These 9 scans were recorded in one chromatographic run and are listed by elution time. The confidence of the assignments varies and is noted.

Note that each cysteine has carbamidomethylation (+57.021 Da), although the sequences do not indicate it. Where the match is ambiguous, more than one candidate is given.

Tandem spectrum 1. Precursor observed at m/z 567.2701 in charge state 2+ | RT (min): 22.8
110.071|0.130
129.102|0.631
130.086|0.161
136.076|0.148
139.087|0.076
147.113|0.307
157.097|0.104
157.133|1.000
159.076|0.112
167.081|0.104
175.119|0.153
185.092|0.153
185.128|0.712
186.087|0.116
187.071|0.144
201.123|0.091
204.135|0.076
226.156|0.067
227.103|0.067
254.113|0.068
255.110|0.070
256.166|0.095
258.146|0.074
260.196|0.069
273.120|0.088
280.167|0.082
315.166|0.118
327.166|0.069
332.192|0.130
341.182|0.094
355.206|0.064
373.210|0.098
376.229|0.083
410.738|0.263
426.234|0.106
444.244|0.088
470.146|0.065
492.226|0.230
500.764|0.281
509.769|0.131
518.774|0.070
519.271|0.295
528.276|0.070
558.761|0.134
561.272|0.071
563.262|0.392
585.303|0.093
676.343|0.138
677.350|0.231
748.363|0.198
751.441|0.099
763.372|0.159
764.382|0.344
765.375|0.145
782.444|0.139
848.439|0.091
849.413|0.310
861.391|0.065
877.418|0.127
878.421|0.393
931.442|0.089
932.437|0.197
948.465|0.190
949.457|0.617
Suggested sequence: SPS(ph)PLQAPEK, toss-up, 60%; or something else, toss-up, 40%
Labelled peaks: y1 at 147.113, y3 at 373.210, y4 at 444.244, y7 at 782.444, y8 at 949.457, b2 at 185.092, y1-H2O at 129.102, y1-NH3 at 130.086, y2-H2O at 258.146, y4-H2O at 426.234, y8-H2O at 931.442, b2-H2O at 167.081, b3-H3PO4 at 254.113, a2 at 157.097, precursor-NH3++ at 558.761

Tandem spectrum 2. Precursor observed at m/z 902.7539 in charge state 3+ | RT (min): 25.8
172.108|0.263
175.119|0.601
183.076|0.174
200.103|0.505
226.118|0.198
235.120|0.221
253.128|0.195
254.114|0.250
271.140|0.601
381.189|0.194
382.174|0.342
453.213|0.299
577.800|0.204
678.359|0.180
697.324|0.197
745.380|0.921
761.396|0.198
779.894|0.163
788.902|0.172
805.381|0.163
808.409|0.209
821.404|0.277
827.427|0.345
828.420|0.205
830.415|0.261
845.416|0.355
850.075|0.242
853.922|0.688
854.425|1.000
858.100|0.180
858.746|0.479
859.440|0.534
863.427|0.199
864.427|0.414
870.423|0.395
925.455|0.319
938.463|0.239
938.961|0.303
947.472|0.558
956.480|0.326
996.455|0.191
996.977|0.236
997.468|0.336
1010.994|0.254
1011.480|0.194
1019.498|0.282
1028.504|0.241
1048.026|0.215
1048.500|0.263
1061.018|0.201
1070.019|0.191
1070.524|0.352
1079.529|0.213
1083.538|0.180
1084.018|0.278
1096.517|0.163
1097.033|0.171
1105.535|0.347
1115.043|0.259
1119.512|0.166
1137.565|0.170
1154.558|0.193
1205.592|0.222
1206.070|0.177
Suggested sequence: QAAQATGSPHTS(ph)PTHGGGRPMPMPVR, likely, 80%; or QAAQATGSPHT(ph)SPTHGGGRPMPMPVR, long shot, 10%
Positional isomers that this scan does not fully resolve.
Labelled peaks for the leading candidate: y1 at 175.119, y7 at 827.427, y11++ at 577.800, y14++ at 745.380, y18++ at 996.455, b2 at 200.103, b3 at 271.140, y11-NH3 at 1137.565, y15-H3PO4++ at 779.894, y16-H3PO4++ at 830.415, y18-H3PO4++ at 947.472, y20-H3PO4++ at 1019.498, y21-H3PO4++ at 1070.019, y22-H3PO4++ at 1105.535, b2-NH3 at 183.076, b3-H2O at 253.128, b3-NH3 at 254.114, b4-H2O at 381.189, b4-NH3 at 382.174, b5-NH3 at 453.213, b8-H2O at 697.324, b12-H3PO4 at 1119.512, a2 at 172.108, y21-H3PO4++ isotope at 1070.524

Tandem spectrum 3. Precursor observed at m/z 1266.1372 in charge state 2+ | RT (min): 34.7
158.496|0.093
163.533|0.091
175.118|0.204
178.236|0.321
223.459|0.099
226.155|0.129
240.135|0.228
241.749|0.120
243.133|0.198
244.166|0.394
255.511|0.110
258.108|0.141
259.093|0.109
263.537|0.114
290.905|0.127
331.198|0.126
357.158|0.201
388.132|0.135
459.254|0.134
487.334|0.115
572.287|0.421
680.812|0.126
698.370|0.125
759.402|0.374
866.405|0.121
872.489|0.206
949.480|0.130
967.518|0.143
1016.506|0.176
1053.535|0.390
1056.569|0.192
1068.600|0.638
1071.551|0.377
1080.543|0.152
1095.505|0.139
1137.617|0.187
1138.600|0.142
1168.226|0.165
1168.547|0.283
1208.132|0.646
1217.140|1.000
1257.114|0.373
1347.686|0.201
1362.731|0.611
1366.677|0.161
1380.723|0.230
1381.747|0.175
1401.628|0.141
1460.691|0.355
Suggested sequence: ELEKPMQSKPQS(ph)PVIQATAGSPK, near certain, 99%
PTMs: phosphorylation on S12
Calculated monoisotopic mass: 2530.2502 Da
Labelled peaks: y2 at 244.166, y3 at 331.198, y5 at 459.254, y8 at 759.402, y9 at 872.489, y11 at 1068.600, y14 at 1460.691, y19++ at 1016.506, y20++ at 1080.543, b2 at 243.133, b9 at 1071.551, y2-H2O at 226.155, y12-H3PO4 at 1137.617, y14-H3PO4 at 1362.731, y19-H3PO4++ at 967.518, b9-H2O at 1053.535, precursor-H3PO4++ at 1217.140, precursor-H2O++ at 1257.114, int(PMQ) at 357.158, int(PMQSK) at 572.287

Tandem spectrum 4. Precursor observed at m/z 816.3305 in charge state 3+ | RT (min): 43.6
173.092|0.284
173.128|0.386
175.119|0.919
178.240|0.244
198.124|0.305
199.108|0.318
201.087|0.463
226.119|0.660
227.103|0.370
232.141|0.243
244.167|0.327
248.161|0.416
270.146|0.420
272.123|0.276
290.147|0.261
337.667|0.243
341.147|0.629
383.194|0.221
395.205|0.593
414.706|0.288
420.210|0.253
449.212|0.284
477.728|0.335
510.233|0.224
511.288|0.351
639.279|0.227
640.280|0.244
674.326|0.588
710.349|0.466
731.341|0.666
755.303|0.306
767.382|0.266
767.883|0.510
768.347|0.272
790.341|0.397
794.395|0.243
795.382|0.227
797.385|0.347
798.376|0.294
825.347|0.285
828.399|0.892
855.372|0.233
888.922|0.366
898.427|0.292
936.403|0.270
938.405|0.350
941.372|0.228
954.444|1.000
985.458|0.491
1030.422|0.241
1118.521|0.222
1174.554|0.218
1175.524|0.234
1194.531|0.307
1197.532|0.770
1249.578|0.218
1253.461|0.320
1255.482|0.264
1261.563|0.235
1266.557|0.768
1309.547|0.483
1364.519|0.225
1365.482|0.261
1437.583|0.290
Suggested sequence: AEAENNSGVESSGYGS(ph)PGPTWDR, very likely, 90%
PTMs: phosphorylation on S16
Calculated monoisotopic mass: 2445.9710 Da
Labelled peaks: y1 at 175.119, y2 at 290.147, y5 at 674.326, y5++ at 337.667, y6 at 731.341, y7 at 828.399, y7++ at 414.706, b2 at 201.087, b3 at 272.123, y8-H3PO4++ at 449.212, y9-H3PO4 at 954.444, y9-H3PO4++ at 477.728, y11-NH3 at 1255.482, y12-H3PO4 at 1261.563, b8-H2O at 755.303, a2 at 173.092

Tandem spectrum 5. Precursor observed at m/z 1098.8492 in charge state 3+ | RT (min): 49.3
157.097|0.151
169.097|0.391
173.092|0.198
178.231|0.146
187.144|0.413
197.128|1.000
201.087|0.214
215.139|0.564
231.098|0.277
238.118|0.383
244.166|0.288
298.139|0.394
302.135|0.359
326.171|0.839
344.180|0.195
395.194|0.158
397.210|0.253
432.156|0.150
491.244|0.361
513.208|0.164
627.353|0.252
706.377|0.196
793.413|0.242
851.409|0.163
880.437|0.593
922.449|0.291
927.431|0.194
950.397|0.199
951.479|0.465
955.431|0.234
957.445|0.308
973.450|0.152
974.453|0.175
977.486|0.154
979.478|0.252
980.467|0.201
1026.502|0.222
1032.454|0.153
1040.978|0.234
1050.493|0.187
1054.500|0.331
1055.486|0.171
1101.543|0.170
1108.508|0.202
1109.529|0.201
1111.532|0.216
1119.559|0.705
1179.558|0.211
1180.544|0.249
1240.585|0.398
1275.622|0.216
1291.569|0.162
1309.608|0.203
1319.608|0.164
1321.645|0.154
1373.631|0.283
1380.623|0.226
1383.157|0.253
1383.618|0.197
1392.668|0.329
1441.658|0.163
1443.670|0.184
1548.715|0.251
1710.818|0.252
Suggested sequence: LTEAPSCSVSISHVGPIADSS(ph)PAASSSKSQEK, likely, 75%; or LTEAPSCSVSISHVGPIADS(ph)SPAASSSKSQEK, long shot, 10%
Positional isomers that this scan does not fully resolve.
Labelled peaks for the leading candidate: y4 at 491.244, y6 at 706.377, y7 at 793.413, y7++ at 397.210, y8 at 880.437, y9 at 951.479, y11 at 1119.559, b2 at 215.139, b3 at 344.180, b10 at 1032.454, y11-H2O at 1101.543, y13-H3PO4 at 1275.622, y21-H3PO4++ at 1026.502, y27-NH3++ at 1383.618, b2-H2O at 197.128, b3-H2O at 326.171, b9-H2O at 927.431, a2 at 187.144, int(EAP) at 298.139, int(TEA) at 302.135, int(PSCS) at 432.156

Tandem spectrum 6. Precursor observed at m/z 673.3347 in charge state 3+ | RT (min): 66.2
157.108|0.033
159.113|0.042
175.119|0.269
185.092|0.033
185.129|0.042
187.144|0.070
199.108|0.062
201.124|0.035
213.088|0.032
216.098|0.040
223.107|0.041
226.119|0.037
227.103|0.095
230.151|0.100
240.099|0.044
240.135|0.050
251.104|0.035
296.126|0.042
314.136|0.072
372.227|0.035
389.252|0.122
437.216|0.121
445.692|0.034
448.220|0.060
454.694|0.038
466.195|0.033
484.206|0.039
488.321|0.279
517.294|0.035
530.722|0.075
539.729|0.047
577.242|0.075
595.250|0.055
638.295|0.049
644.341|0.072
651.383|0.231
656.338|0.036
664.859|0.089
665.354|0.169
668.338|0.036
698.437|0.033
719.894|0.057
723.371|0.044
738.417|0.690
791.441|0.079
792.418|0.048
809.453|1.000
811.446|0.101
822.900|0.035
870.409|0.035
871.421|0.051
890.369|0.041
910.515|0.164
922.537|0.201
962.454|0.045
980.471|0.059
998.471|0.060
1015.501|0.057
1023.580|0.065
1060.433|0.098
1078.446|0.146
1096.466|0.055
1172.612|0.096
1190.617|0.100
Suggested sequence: TKS(ph)PTPESSTIASYVTLR, very likely, 85%; or TKSPT(ph)PESSTIASYVTLR, long shot, 10%
Positional isomers that this scan does not fully resolve.
PTMs: phosphorylation on S3
Calculated monoisotopic mass: 2016.9769 Da
Labelled peaks for the leading candidate: y1 at 175.119, y3 at 389.252, y4 at 488.321, y5 at 651.383, y6 at 738.417, y7 at 809.453, y8 at 922.537, y9 at 1023.580, b2 at 230.151, b5 at 595.250, b8++ at 454.694, b10 at 1096.466, y1-H2O at 157.108, y3-NH3 at 372.227, y7-H2O at 791.441, b5-H2O at 577.242, b7-H3PO4 at 723.371, b8-H2O at 890.369, b8-H2O++ at 445.692, b10-H2O at 1078.446, b10-H2O++ at 539.729, int(IA) at 185.129, int(PT) at 199.108, int(VT) at 201.124, int(SY-CO) at 223.107, int(PE) at 227.103, int(SY) at 251.104, int(PES-H2O) at 296.126, int(PES) at 314.136

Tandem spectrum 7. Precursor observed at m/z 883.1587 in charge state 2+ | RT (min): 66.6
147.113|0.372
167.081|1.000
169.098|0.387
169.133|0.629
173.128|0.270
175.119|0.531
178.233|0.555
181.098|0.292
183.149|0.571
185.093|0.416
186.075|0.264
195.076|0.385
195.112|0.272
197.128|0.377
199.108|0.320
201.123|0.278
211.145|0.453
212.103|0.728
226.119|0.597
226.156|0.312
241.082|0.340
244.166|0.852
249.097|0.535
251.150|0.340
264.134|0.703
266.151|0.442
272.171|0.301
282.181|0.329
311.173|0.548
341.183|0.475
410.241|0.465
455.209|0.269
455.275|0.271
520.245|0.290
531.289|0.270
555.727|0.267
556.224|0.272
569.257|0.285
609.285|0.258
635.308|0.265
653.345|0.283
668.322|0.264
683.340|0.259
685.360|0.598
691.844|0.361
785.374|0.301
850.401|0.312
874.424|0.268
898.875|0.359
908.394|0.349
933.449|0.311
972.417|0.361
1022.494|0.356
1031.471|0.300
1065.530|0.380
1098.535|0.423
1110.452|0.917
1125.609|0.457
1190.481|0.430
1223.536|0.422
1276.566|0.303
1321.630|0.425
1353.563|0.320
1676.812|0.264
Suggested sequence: no confident match

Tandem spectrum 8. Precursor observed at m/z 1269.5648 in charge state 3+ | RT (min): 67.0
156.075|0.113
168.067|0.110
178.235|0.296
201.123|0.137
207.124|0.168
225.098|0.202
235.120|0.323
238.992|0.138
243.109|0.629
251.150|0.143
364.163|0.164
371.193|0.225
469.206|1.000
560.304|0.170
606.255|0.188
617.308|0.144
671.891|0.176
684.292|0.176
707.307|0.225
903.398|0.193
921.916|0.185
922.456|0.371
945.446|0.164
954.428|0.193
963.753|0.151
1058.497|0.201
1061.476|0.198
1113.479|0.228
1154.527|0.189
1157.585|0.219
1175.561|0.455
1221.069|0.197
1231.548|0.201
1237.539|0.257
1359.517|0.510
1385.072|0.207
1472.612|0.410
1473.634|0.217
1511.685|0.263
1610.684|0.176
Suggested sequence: TSLSLDAPHPSS(ph)PNSDNVGQLHIMDYNETHPEHS, likely, 70%; or TSLSLDAPHPS(ph)SPNSDNVGQLHIMDYNETHPEHS, long shot, 20%; or something else, long shot, 10%
Positional isomers that this scan does not fully resolve.
Labelled peaks for the leading candidate: y2 at 243.109, y4 at 469.206, y5 at 606.255, y6 at 707.307, y9 at 1113.479, y11 at 1359.517, y12 at 1472.612, y16++ at 954.428, b6 at 617.308, b9 at 922.456, y2-H2O at 225.098, b4-H2O at 371.193, b12-H3PO4 at 1175.561, int(SL) at 201.123, int(PH-CO) at 207.124, int(PH) at 235.120, int(LH) at 251.150, int(HPE) at 364.163

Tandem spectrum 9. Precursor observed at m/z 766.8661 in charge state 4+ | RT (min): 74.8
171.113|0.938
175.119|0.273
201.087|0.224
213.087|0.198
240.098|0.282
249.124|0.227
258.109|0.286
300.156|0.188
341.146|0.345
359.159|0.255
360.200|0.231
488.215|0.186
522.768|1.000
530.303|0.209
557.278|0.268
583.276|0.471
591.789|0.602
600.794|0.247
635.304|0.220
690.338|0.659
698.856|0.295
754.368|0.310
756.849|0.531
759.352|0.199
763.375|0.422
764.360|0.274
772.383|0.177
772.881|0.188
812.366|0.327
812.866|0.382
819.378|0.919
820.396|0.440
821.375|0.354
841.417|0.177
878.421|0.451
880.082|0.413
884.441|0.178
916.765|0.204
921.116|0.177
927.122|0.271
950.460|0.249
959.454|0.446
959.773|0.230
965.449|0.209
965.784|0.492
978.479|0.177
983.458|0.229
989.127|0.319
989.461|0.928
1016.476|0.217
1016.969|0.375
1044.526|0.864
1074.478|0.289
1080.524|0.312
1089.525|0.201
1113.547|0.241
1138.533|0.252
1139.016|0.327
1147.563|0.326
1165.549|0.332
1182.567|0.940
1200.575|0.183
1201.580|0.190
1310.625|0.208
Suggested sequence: VAEQTFIKDDYLETLSS(ph)PKECGLGQR, near certain, 98%
PTMs: phosphorylation on S17
Calculated monoisotopic mass: 3063.4260 Da
Labelled peaks: y1 at 175.119, y3 at 360.200, y5 at 530.303, y6 at 690.338, y7 at 819.378, y9 at 1044.526, y9++ at 522.768, y13++ at 756.849, y14++ at 821.375, y16++ at 959.454, y17++ at 1016.969, y18++ at 1074.478, y19++ at 1138.533, y19+++ at 759.352, y24+++ at 965.449, y25+++ at 989.127, b2 at 171.113, b3 at 300.156, b10 at 1147.563, b11 at 1310.625, y10-H3PO4 at 1113.547, y10-H3PO4++ at 557.278, y11-H3PO4 at 1200.575, y11-H3PO4++ at 600.794, y14-H2O++ at 812.366, y14-NH3++ at 812.866, y19-H3PO4++ at 1089.525, b7-NH3 at 772.383, int(AE) at 201.087, int(EQ-H2O) at 240.098, int(TF) at 249.124, int(EQ) at 258.109, int(EQT-H2O) at 341.146, int(EQT) at 359.159, y24+++ isotope at 965.784, y25+++ isotope at 989.461, y11-H3PO4 isotope at 1201.580

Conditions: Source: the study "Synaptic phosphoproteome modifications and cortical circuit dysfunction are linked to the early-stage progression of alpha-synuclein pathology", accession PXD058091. The sample derives from Mus musculus. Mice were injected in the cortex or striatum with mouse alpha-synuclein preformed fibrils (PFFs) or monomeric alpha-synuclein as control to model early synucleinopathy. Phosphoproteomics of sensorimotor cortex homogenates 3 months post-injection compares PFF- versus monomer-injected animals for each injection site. Protease used: trypsin. For these measurements the instrument was Orbitrap Fusion Lumos and fragmentation was done by HCD.